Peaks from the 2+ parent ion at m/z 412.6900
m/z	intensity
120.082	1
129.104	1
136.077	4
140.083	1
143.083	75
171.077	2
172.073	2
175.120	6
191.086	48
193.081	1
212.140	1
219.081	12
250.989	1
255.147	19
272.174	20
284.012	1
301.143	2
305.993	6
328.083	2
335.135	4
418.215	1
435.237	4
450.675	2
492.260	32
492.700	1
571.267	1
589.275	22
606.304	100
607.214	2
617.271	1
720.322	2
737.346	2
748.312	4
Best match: SMNGYPR, 0.99
PTMs: none | Molecular formula: C34H53N11O11S | Theoretical neutral mass: 823.3647 Da | Mass error: +0.9 ppm | Protein match: DnaJ homolog subfamily B member 4 (DNAJB4, Q9UDY4) | Protein positions: 138-144 | Observed mass: 823.365 Da | Stretches of unproven order: none
Fragment matches: 175.120 is y1 +R; 272.174 is y2 +P; 435.237 is y3 +Y; 492.260 is y4 +G; 606.304 is y5 +N; 737.346 is y6 +M; 219.081 is b2 +SM; 255.147 is y2-17; 418.215 is y3-17; 589.275 is y5-17; 720.322 is y6-17; 191.086 is a2; 172.073 is int(NG); 335.135 is int(NGY); 136.077 is immonium Y

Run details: Source organism: Homo sapiens. Method used for fragmentation: HCD.